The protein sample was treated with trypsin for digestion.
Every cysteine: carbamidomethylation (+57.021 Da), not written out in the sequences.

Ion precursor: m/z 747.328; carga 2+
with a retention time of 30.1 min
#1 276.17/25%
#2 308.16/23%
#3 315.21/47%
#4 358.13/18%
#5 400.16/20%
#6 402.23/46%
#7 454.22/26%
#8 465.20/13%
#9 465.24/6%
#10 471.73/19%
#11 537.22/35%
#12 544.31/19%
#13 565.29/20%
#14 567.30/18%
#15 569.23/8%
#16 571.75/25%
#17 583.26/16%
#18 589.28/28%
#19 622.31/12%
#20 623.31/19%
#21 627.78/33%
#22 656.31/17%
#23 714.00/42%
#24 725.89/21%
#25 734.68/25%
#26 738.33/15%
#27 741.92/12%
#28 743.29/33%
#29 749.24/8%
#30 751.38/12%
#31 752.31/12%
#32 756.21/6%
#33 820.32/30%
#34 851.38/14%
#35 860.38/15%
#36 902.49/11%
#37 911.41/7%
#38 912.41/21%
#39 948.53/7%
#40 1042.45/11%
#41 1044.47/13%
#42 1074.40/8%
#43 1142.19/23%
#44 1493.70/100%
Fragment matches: 315.21 (y3), 402.23 (y4), 743.29 (b6), 627.78 (y11++), 454.22 (b4), 565.29 (y5), 583.26 (b5), 738.33 (p-H2O++), 622.31 (y6), 1074.40 (b9-H2O)
Best match: (-17.03)-QQLTECEGYSPAK, 0.99
Modified residues: cyclisation to pyroglutamate on the N-terminus; Elemental formula: C63H96N16O24S; Monoisotopic mass: 1492.6504 Da; Bonds covered: 8 of 12; Observed mass: 1492.641 Da